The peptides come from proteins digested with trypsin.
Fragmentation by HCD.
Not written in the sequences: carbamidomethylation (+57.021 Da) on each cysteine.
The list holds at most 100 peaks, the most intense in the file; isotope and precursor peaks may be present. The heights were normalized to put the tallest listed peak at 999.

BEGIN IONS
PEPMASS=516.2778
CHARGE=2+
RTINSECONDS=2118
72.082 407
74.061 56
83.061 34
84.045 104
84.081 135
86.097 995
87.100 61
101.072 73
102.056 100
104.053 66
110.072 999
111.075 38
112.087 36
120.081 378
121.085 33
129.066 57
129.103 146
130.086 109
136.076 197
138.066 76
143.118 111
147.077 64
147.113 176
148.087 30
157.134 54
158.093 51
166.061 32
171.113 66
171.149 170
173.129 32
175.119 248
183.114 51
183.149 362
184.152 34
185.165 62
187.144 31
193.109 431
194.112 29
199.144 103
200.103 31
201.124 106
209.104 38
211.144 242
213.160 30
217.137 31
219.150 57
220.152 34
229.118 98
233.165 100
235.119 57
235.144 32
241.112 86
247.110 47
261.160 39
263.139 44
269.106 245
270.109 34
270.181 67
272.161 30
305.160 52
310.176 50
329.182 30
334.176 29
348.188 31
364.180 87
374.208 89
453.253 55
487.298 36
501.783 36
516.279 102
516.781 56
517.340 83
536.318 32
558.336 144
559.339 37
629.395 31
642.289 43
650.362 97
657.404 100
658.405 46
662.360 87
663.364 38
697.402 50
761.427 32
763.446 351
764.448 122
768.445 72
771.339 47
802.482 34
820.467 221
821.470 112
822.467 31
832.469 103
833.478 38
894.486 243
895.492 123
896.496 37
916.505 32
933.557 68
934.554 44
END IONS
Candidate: HMLNTLFR - 99%
Elemental formula: C46H74N14O11S
Calculated mass: 1030.5382 Da
Precursor mass error: +2.7 ppm
Share of listed intensity explained: 43%
Bond coverage: 5 of 7
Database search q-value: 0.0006
Residues whose order the peaks leave open: T5-F7
What each peak is:
T immonium 74.061
L/I immonium 86.097
L/I immonium iso1 87.100
M immonium 104.053
H immonium 110.072
H immonium iso1 111.075
R-NH3 immonium 112.087
F immonium 120.081
F immonium iso1 121.085
y1-NH3 158.093
y1 175.119
a2 241.112
b2 269.106
b2 iso1 270.109
y2-NH3 305.160
LNT internal 329.182
b3-H2O 364.180
p^2 516.279
p^2 iso1 516.781
y4 536.318
y5 650.362
y6 763.446
y6 iso1 764.448
y7 894.486
y7 iso1 895.492
y7 iso2 896.496